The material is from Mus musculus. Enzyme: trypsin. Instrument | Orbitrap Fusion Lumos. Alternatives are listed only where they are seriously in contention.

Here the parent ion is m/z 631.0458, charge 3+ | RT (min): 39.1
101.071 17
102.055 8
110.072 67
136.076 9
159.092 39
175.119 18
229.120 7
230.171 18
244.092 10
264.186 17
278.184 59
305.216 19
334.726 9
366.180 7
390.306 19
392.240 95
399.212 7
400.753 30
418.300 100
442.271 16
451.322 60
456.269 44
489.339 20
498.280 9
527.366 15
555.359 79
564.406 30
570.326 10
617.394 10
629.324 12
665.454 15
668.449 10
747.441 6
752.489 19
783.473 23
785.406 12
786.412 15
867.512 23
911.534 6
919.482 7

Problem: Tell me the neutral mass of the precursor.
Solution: 1890.116 Da; that is (m/z − 1.00728) times 3.

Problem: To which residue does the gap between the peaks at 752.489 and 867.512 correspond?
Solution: The residue matching the gap of 115.023 is aspartate (D), residue mass 115.027.

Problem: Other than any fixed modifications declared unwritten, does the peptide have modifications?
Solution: Affirmative: a TMTpro tag on the N-terminus and a TMTpro tag on K11.

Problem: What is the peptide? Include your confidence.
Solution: [+304.2071]-LHIDQIDSTLK[+304.2071]
How sure: 99%

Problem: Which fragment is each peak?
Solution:
451.322	y1 +K[+304.2071]
564.406	y2 +L
665.454	y3 +T
752.489	y4 +S
867.512	y5 +D
418.300	b1 +[+304.2071]-L
555.359	b2 +H
278.184	b2^2+
668.449	b3 +I
334.726	b3^2+
783.473	b4 +D
392.240	b4^2+
911.534	b5 +Q
456.269	b5^2+
570.326	b7^2+ +ID
390.306	a1
527.366	a2
229.120	int(ID)
244.092	int(DQ)
366.180	int(HID)
101.071	immonium Q
110.072	immonium H
305.216	tag ion

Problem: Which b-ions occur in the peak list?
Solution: b1, b2, b3, b4, b5 and b7.

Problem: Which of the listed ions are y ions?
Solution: y1, y2, y3, y4 and y5.

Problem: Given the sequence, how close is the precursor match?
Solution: The calculated m/z equals 631.0430; accordingly, the error equals +4.4 ppm.